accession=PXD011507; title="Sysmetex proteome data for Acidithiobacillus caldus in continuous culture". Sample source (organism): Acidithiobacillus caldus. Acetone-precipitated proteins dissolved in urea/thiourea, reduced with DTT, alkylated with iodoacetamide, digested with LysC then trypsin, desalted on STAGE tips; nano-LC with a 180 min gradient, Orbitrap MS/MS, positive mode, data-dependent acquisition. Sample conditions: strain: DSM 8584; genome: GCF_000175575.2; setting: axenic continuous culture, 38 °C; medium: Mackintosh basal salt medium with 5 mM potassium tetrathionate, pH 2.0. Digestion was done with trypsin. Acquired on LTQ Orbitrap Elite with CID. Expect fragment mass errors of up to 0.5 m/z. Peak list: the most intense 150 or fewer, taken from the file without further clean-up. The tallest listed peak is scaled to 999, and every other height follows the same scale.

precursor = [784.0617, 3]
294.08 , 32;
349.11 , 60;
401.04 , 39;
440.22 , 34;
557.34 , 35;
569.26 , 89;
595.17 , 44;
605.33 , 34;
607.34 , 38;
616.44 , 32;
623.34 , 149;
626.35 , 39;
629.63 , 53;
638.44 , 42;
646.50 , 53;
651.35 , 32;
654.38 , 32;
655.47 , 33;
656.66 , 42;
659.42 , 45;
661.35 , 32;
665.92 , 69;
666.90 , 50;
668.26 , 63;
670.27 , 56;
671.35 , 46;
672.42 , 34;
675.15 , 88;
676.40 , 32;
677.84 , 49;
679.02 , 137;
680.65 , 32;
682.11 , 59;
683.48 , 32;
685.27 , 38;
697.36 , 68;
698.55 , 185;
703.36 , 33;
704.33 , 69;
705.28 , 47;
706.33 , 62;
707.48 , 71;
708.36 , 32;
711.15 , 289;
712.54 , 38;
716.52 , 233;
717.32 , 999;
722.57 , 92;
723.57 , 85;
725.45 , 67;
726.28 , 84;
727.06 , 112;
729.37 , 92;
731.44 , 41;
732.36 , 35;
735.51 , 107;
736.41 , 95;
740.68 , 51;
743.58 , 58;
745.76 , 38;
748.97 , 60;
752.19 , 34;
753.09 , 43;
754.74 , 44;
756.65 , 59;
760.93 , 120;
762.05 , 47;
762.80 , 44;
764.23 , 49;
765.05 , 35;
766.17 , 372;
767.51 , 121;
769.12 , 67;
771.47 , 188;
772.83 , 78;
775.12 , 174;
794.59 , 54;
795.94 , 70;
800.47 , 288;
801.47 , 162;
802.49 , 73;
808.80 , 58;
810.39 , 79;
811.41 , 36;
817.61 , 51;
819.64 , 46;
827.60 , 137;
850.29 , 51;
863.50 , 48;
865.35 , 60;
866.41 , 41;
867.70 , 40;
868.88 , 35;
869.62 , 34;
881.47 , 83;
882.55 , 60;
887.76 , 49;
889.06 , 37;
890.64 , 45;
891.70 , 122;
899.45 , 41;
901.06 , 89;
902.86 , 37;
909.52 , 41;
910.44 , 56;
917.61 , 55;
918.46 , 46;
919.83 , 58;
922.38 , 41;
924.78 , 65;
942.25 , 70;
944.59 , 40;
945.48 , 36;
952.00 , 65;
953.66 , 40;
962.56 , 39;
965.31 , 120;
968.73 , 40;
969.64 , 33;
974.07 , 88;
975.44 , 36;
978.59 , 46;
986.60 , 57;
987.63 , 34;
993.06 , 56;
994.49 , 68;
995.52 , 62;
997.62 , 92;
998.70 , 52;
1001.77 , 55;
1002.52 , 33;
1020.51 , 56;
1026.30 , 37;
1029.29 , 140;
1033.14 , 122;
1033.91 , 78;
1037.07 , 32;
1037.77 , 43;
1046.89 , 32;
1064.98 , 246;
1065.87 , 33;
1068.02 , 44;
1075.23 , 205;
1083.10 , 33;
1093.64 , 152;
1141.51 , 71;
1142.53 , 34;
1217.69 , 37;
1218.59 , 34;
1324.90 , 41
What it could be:
* NYAPANAYLYNTLALQFQAGF (confidence 0.90)
Modified residues: none | Backbone bonds with an ion: 11 of 20 | From protein: Porin (BAE27_08655, A0A1E7YM41) | Neutral mass: 2349.163 Da
Ions assigned:
294.08 y3+
569.26 y5+
697.36 y6+
810.39 y7+
881.47 y8+
994.49 y9+
349.11 b3+
865.35 b8+
1141.51 b10+
679.02 b12++
735.51 b13++
827.60 b15++
891.70 b16++
965.31 b17++
1029.29 b18++
1064.98 b19++
726.28 b13-H2O++
811.41 y7+ iso1
866.41 b8+ iso1
882.55 y8+ iso1
1142.53 b10+ iso1